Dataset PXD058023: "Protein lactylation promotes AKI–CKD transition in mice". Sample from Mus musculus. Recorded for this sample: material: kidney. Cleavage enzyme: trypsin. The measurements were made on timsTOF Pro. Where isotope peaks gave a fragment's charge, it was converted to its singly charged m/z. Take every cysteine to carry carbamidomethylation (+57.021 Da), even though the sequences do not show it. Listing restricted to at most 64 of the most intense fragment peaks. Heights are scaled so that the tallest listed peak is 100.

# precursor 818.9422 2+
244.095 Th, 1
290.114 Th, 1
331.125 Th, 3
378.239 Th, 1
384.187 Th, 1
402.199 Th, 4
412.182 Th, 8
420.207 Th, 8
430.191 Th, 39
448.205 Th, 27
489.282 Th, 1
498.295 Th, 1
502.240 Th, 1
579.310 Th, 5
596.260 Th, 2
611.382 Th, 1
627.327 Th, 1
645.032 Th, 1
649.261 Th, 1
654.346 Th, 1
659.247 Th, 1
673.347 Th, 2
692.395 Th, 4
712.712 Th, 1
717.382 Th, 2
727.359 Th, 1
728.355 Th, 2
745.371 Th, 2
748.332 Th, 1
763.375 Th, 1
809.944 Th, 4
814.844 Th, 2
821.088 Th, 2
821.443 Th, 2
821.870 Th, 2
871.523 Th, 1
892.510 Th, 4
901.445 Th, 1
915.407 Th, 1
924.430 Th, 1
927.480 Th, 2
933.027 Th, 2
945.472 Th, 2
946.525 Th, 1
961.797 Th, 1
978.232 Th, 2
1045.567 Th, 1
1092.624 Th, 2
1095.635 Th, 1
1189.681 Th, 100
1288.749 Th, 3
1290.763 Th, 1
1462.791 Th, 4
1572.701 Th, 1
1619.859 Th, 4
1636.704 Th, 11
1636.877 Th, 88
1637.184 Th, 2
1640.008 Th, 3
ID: SSSSVPTVK[Lactyl]LFIDGK
Conf.: 0.90
Competing matches: none
Calculated mass: 1635.8720 Da
Bond coverage: 8 of 14
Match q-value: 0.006
Protein's organism: Mus musculus
Ions assigned:
- y10, 1189.681
- p, 1636.877
- b5-H2O, 430.191
- b5, 448.205
- a5, 420.207
- y5, 579.310
- y6, 692.395
- y7, 892.510
- y13, 1462.791
- p-H2O 2+, 809.944
- b4-H2O, 331.125
- y11, 1288.749
- b9-H2O, 927.480
- b8, 745.371
- b9, 945.472
- b13 2+, 717.382
- y9, 1092.624
- b3-H2O, 244.095
- b8-H2O, 727.359